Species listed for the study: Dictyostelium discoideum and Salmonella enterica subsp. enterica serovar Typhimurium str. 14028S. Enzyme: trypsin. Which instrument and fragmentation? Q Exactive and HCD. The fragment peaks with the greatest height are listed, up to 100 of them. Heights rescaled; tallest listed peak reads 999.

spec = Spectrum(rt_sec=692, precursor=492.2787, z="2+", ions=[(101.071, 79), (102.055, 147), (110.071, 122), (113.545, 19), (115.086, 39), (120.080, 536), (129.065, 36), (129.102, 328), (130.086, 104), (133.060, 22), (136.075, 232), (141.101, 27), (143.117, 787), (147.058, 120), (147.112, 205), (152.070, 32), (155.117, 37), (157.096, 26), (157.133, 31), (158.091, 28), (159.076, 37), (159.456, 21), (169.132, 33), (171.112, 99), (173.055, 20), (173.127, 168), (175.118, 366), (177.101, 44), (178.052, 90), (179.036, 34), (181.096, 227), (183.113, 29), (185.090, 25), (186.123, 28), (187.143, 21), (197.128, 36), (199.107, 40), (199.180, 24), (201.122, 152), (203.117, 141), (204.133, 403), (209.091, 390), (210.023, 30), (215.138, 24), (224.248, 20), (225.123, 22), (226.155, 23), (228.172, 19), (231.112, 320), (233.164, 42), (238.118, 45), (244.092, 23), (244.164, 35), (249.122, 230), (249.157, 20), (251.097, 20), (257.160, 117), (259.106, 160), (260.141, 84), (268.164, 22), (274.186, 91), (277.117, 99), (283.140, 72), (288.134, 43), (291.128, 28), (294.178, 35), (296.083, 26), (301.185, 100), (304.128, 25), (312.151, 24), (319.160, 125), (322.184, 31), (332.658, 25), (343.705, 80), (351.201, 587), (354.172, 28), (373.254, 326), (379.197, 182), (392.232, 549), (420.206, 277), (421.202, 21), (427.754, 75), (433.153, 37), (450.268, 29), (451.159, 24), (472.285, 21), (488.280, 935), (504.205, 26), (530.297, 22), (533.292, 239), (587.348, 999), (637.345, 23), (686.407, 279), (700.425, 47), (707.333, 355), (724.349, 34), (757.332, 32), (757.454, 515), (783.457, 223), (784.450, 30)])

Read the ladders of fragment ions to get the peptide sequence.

The precursor m/z of 492.2787 at charge 2+ translates to a neutral mass of 982.543 Da.

y ladder (C-terminus first), start = water + proton (19.018):
y1 175.118: +156.100 = R
y2 274.186: +99.068 = V
y3 373.254: +99.068 = V
y4 488.280: +115.026 = D
y5 587.348: +99.068 = V
y6 700.425: +113.077 = L/I
y7 757.454: +57.029 = G
From the final y ion to the full peptide (MH+): 226.10 = a gap that may be E + P (this step gives no order)

Reading, N- to C-terminus: <226.10>GLVDVVR (unresolved stretches are given as masses). Mass does not tell L from I, so L stands for either.

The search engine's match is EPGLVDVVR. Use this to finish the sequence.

226.10: EP, 226.095 by calculation
Peptide mass: 982.545 Da (calculated).

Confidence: almost certain
What each peak is: 587.35 [y5], 488.28 [y4], 757.45 [y7], 209.09 [b2-H2O], 175.12 [y1], 373.25 [y3], 379.20 [b4-H2O], 102.06 [a1], 257.16 [y2-NH3], 274.19 [y2], 427.75 [y8 2+], 700.43 [y6], 199.11 [a2], 294.18 [y5 2+], 158.09 [y1-NH3], 268.16 [int PGL]